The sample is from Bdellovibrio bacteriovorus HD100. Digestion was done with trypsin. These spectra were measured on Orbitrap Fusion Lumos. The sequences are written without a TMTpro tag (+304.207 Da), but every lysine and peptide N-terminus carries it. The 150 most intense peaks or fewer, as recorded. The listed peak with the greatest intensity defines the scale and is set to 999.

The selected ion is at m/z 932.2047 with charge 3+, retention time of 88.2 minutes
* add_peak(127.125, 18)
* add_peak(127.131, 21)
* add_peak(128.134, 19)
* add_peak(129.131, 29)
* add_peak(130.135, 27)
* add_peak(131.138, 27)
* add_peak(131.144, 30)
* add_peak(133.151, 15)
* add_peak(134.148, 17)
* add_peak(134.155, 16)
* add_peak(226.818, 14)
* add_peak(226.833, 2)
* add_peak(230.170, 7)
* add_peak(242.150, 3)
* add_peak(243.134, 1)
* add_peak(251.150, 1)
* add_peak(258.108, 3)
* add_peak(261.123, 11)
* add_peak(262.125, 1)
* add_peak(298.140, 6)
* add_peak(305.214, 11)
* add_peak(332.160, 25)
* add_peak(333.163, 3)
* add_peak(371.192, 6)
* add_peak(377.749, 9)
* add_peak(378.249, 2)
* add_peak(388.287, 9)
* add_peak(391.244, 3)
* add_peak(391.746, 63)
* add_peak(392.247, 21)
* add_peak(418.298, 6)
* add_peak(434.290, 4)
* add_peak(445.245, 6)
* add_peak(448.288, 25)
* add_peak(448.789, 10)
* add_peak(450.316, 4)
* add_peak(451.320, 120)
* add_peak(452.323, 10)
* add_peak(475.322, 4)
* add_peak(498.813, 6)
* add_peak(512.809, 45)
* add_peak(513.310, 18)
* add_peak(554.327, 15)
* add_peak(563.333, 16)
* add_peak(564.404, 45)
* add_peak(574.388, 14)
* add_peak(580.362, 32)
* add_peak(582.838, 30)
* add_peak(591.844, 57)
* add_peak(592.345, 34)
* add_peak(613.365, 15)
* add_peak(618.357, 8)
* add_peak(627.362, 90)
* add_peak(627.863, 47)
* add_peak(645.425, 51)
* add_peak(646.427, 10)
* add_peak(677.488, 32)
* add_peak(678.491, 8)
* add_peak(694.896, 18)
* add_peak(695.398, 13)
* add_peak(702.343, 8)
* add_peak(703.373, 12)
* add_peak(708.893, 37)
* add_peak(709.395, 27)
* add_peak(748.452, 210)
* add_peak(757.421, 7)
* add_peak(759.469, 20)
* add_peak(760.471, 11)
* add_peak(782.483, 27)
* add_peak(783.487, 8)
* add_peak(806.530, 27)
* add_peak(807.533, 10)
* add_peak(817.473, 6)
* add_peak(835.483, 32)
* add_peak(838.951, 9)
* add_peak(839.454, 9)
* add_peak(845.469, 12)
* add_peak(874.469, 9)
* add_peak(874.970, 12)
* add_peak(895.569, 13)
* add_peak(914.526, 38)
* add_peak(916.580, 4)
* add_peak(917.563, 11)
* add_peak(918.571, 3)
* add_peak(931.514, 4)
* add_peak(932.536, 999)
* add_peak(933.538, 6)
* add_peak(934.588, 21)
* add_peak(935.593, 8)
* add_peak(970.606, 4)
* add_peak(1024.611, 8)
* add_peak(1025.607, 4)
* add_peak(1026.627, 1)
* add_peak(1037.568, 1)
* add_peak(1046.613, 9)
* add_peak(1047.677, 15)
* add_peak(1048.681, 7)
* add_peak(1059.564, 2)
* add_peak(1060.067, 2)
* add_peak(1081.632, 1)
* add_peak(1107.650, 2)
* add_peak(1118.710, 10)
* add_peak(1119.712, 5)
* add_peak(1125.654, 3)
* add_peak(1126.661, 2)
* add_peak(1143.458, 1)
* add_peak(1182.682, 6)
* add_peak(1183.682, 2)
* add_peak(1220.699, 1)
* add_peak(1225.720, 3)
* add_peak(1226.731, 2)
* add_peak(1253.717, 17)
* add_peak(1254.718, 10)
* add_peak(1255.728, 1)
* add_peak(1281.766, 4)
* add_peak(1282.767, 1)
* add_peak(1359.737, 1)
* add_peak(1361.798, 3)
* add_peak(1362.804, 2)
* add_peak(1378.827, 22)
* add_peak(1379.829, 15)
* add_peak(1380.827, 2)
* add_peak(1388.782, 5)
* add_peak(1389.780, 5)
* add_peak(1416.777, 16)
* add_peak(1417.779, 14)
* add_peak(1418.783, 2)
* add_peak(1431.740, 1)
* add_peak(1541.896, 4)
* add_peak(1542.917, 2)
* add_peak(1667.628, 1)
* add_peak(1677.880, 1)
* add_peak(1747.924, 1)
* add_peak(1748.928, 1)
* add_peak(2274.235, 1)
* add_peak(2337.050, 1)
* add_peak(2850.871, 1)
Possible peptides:
#1 LGVAHIETGAYPYALQELLK - almost certain, 99%
Modified residues: only the fixed ones
Chemical formula: C118[13C]14H210N26[15N]4O35
Calculated monoisotopic mass: 2793.5926 Da
Error: -0.1 ppm
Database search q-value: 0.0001
Species: Bdellovibrio bacteriovorus
Precursor neutral mass: 2793.592 Da
Order taken from the database: none
Marked peaks: 127.13 = reporter ion, 127.13 = reporter ion, 128.13 = reporter ion, 129.13 = reporter ion, 130.14 = reporter ion, 131.14 = reporter ion, 131.14 = reporter ion, 133.15 = reporter ion, 134.15 = reporter ion, 134.16 = reporter ion, 242.15 = internal LQ, 243.13 = internal IE, 251.15 = internal HI, 258.11 = internal QE, 261.12 = internal YP, 262.13 = internal YP iso1, 305.21 = intact tag, 332.16 = internal AYP, 333.16 = internal AYP iso1, 371.19 = internal LQE, 391.75 = b(5)(2+), 392.25 = b(5)(2+) iso1, 418.30 = b(1), 434.29 = y(1)-17, 445.25 = internal PYAL, 448.29 = b(6)(2+), 448.79 = b(6)(2+) iso1, 451.32 = y(1), 452.32 = y(1) iso1, 475.32 = b(2), 512.81 = b(7)(2+), 513.31 = b(7)(2+) iso1, 554.33 = b(8)-18(2+), 563.33 = b(8)(2+), 564.40 = y(2), 574.39 = b(3), 582.84 = b(9)-18(2+), 591.84 = b(9)(2+), 592.35 = b(9)(2+) iso1, 618.36 = b(10)-18(2+), 627.36 = b(10)(2+), 627.86 = b(10)(2+) iso1, 645.43 = b(4), 646.43 = b(4) iso1, 677.49 = y(3), 678.49 = y(3) iso1, 702.34 = internal PYALQE, 708.89 = b(11)(2+), 709.40 = b(11)(2+) iso1, 757.42 = b(12)(2+), 782.48 = b(5), 783.49 = b(5) iso1, 806.53 = y(4), 807.53 = y(4) iso1, 835.48 = y(12)(2+), 838.95 = b(13)(2+), 839.45 = b(13)(2+) iso1, 874.47 = b(14)(2+), 874.97 = b(14)(2+) iso1, 895.57 = b(6), 916.58 = y(5)-18, 917.56 = y(5)-17, 918.57 = y(5)-17 iso1, 934.59 = y(5), 935.59 = y(5) iso1, 1024.61 = b(7), 1025.61 = b(7) iso1, 1047.68 = y(6), 1048.68 = y(6) iso1, 1059.56 = b(17)(2+), 1060.07 = b(17)(2+) iso1, 1107.65 = b(8)-18, 1118.71 = y(7), 1119.71 = y(7) iso1, 1125.65 = b(8), 1126.66 = b(8) iso1, 1182.68 = b(9), 1183.68 = b(9) iso1, 1225.72 = a(10), 1226.73 = a(10) iso1, 1253.72 = b(10), 1254.72 = b(10) iso1, 1255.73 = b(10) iso2, 1281.77 = y(8), 1282.77 = y(8) iso1, 1361.80 = y(9)-17, 1362.80 = y(9)-17 iso1, 1378.83 = y(9), 1379.83 = y(9) iso1, 1380.83 = y(9) iso2, 1388.78 = a(11), 1389.78 = a(11) iso1, 1416.78 = b(11), 1417.78 = b(11) iso1, 1418.78 = b(11) iso2, 1541.90 = y(10), 1747.92 = b(14), 1748.93 = b(14) iso1